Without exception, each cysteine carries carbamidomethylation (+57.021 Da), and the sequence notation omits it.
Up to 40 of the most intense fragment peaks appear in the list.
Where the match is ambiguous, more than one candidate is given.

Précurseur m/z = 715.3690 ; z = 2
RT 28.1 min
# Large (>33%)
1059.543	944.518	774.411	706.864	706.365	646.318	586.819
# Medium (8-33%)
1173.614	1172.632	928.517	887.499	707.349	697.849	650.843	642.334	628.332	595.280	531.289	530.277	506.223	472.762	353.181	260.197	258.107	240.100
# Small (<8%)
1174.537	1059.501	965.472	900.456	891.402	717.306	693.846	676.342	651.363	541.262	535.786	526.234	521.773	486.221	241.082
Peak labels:
m/z 531.289: y4
m/z 646.318: y5 +D
m/z 774.411: y6 +K
m/z 887.499: y7 +I
m/z 944.518: y8 +G
m/z 472.762: y8^2+
m/z 1059.543: y9 +D
m/z 530.277: y9^2+
m/z 1172.632: y10 +I
m/z 586.819: y10^2+
m/z 650.843: y11^2+ +Q
m/z 258.107: b2 +EQ
m/z 486.221: b4 +ID
m/z 642.334: y11-NH3^2+
m/z 240.100: b2-H2O
m/z 241.082: b2-NH3
m/z 353.181: b3-H2O
m/z 706.365: parent-H2O^2+
m/z 706.864: parent-NH3^2+
Match: EQIDGIKDENIR
Confidence in the match: confident
Error: +1.8 ppm; Intensity explained: 79%; Measured neutral mass: 1428.723 Da

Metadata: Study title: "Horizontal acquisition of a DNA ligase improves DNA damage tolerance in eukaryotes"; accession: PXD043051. The sample comes from Adineta vaga. Conditions of this sample: material: whole animal soluble protein extract. Peptides were produced with trypsin as the protease. Acquisition instrument: timsTOF Pro.